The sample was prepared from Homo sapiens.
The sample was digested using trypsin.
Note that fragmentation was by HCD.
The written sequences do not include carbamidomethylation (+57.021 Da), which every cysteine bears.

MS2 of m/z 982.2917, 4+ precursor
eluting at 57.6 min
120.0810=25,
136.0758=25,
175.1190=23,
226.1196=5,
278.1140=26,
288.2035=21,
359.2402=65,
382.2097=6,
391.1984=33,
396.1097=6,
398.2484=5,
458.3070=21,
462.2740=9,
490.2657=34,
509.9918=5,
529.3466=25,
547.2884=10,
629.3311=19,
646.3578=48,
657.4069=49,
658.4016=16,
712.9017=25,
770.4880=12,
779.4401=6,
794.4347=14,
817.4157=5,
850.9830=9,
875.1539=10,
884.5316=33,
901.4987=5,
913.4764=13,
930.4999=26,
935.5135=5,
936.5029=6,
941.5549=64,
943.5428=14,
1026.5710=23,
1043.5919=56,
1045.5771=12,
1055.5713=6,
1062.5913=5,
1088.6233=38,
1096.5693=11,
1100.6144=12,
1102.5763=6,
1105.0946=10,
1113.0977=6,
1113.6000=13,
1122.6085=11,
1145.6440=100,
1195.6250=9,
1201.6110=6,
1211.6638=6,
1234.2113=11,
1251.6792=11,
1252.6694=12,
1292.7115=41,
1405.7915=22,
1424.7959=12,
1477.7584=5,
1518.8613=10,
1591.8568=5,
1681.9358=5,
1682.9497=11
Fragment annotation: 175.1190 y(1), 288.2035 y(2), 359.2402 y(3), 458.3070 y(4), 529.3466 y(5), 657.4069 y(6), 770.4880 y(7), 884.5316 y(8), 941.5549 y(9), 1088.6233 y(10), 1145.6440 y(11), 1292.7115 y(12), 1405.7915 y(13), 1681.9358 y(15), 1062.5913 y(20)²⁺, 1113.0977 y(21)²⁺, 278.1140 b(2), 391.1984 b(3), 490.2657 b(4), 547.2884 b(5), 646.3578 b(6), 817.4157 b(8), 930.4999 b(9), 1043.5919 b(10), 1100.6144 b(11), 1424.7959 b(14), 629.3311 b(6)-NH3, 913.4764 b(9)-NH3, 1026.5710 b(10)-NH3, 462.2740 a(4), 226.1196 PQ internal, 382.2097 GPQV internal, 120.0810 immonium F, 136.0758 immonium Y, 1113.6000 y(21)²⁺+i, 1682.9497 y(15)+i
Putative IDs: {"YNIVGVGNLIGPQVYITTNGAVYILFGFGNIQAVALR picked at isotope +1": "fair", "YNIVGVGNLIGPQVYITTN[+0.9840]GAVYILFGFGNIQAVALR": "speculative"}
Protein's organism: Homo sapiens